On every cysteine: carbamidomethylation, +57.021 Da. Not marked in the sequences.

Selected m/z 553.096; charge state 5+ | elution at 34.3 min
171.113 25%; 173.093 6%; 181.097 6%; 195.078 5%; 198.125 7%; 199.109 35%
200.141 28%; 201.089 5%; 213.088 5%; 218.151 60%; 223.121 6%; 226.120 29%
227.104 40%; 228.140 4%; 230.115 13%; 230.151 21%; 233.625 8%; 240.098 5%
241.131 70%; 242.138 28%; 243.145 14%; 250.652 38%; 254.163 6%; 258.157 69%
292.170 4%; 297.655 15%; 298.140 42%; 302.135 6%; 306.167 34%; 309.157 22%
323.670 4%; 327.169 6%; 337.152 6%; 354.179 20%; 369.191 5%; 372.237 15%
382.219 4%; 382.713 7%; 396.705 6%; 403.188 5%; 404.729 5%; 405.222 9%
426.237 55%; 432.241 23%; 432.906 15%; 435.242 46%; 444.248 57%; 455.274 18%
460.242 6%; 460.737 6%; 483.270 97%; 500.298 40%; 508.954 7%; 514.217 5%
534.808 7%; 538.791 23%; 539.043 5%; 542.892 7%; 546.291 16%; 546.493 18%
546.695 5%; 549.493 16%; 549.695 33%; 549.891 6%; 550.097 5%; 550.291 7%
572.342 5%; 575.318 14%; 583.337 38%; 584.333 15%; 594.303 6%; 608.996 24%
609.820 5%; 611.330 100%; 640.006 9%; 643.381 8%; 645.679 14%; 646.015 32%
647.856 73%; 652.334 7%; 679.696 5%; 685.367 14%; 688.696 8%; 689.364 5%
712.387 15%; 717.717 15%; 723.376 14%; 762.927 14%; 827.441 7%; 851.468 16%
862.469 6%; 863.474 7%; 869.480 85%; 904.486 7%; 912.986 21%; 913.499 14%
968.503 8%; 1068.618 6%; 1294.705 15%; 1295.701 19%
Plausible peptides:
#1 TRPQQPTQTAETKPEAKPEAKPEAK (confidence 0.99)
Modifications: none
Molecular formula: C118H197N35O41
Share of listed intensity explained: 78%
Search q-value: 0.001
Protein: TonB domain protein, putative (SPO3110, Q5LNU3)
Position in protein: 213-237
Precursor neutral mass: 2760.444 Da
Order taken from the database: T1-R2, P3-Q4, A10-K13, P14-E15, A16-K17, P18-E19, P22-E23, A24-K25
Identified fragments: 171.113 -> internal PT-CO, 173.093 -> internal TA, 181.097 -> internal PT-H2O, 198.125 -> internal PQ-CO, 199.109 -> internal PT, 200.141 -> y2-H2O, 201.089 -> internal AE, 218.151 -> y2, 226.120 -> internal PQ, 227.104 -> internal PE, 230.115 -> internal TQ, 230.151 -> internal TK, 233.625 -> b4-NH3 2+, 241.131 -> b2-NH3, 242.138 -> b4 2+, 254.163 -> internal RP, 258.157 -> b2, 297.655 -> b5-NH3 2+, 298.140 -> internal PEA, 302.135 -> internal TAE, 306.167 -> b5 2+, 309.157 -> internal QPT-H2O, 327.169 -> internal QPT, 354.179 -> internal PQQ, 382.219 -> internal RPQ, 396.705 -> b7-NH3 2+, 405.222 -> b7 2+, 426.237 -> y4-H2O, 432.241 -> y12 3+, 435.242 -> y8 2+, 444.248 -> y4, 455.274 -> a4, 460.242 -> b8-H2O 2+, 460.737 -> b8-NH3 2+, 483.270 -> b4, 534.808 -> y10 2+, 546.291 -> b10-H2O 2+, 549.493 -> parent-H2O 5+, 549.695 -> parent-NH3 5+, 549.891 -> parent-NH3 5+ 13C, 550.097 -> parent-NH3 5+ 13C2, 572.342 -> y5, 575.318 -> y16 3+, 583.337 -> a5, 594.303 -> b5-NH3, 608.996 -> y17 3+, 611.330 -> b5, 643.381 -> y6, 647.856 -> y12 2+, 652.334 -> internal PEAKPE, 685.367 -> y19 3+, 717.717 -> y20 3+, 851.468 -> y8-H2O, 862.469 -> y16 2+, 869.480 -> y8, 904.486 -> y17-NH3 2+, 912.986 -> y17 2+, 968.503 -> y18-NH3 2+, 1068.618 -> y10, 1294.705 -> y12, 1295.701 -> y12 13C

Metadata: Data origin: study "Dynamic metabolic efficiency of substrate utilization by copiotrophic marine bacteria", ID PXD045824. Species in the dataset: Alteromonas macleodii and Ruegeria pomeroyi DSS-3. Experimental condition: strain: DSS-3; material: cells; medium: acetate. The peptides come from proteins digested with trypsin. Data were collected on Orbitrap Fusion.